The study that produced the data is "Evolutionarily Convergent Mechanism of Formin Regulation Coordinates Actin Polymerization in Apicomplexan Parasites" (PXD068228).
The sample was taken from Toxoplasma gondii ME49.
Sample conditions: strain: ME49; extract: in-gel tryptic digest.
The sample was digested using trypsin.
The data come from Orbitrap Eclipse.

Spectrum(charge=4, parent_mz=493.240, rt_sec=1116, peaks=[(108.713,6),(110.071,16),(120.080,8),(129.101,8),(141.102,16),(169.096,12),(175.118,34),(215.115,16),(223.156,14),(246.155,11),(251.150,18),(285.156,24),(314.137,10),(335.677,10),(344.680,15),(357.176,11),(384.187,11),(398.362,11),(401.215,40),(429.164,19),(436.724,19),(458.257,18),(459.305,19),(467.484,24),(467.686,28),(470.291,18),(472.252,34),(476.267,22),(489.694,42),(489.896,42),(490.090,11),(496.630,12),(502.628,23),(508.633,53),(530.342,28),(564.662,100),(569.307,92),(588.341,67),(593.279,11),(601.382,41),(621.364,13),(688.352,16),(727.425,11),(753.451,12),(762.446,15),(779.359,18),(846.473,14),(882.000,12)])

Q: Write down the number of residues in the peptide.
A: Length: 18 residues.

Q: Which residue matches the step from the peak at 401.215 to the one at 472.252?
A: Here the gap is 71.037, a match for alanine (A) with its residue mass of 71.037.

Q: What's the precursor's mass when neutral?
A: The m/z less the proton mass (1.00728), all multiplied by 4, is 1968.931 Da.

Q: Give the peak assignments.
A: {"110.071": "H immonium", "175.118": "y1", "223.156": "a2", "251.150": "b2", "285.156": "y5 2+", "314.137": "int PTD", "335.677": "y6 2+", "344.680": "b6 2+", "357.176": "int TAPS", "384.187": "y3-NH3", "401.215": "y3", "429.164": "int PTDD", "436.724": "b8 2+", "472.252": "y4", "569.307": "y5", "593.279": "b11 2+", "688.352": "b6"}

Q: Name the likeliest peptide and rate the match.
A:
- HLQHTAPSPTDDTPAPER (prob. 0.99)

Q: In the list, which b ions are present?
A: b2, b6, b8 and b11.

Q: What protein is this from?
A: Transmembrane protein (TGME49_241240, S8GFM4), residues 266 to 283.

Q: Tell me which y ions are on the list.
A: y1, y3, y4, y5 and y6.

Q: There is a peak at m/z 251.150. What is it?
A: Ion: b2. m/z: 251.150. Corresponds to the first 2 residues (HL), charge 1+.